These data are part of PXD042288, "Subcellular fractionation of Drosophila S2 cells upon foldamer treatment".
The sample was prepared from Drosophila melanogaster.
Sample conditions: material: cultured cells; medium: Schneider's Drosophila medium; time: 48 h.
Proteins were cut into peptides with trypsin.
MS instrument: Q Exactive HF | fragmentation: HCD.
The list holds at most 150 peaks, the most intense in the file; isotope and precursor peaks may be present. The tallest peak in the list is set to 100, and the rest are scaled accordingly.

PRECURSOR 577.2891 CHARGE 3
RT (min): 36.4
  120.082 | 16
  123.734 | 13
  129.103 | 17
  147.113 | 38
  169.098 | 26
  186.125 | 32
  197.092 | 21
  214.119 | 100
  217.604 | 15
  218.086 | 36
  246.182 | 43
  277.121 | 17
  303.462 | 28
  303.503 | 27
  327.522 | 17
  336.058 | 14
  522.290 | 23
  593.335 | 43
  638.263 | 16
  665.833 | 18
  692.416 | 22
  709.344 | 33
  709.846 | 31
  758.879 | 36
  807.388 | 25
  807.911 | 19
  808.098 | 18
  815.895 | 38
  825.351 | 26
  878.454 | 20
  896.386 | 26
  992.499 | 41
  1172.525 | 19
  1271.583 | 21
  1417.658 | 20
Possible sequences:
1. VNVSNSHNDAVAFEVK (confident, 99%)
Monoisotopic mass: 1728.8431 Da; Error: +1.4 ppm; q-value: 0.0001; Source protein: LD45244p (Tbcb, Q7K1S6); Location: 42-57; Taxon: Drosophila melanogaster
Fragment assignments: immonium F = 120.082; y1-H2O = 129.103; y1 = 147.113; a2 = 186.125; b2-NH3 = 197.092; b2 = 214.119; y2 = 246.182; int. FE = 277.121; y4 = 522.290; y5 = 593.335; y12++ = 665.833; y13++ = 709.344; y13++ isotope = 709.846; y14++ = 758.879; y15-NH3++ = 807.388; y15++ = 815.895; y8 = 878.454; y9 = 992.499; y13 = 1417.658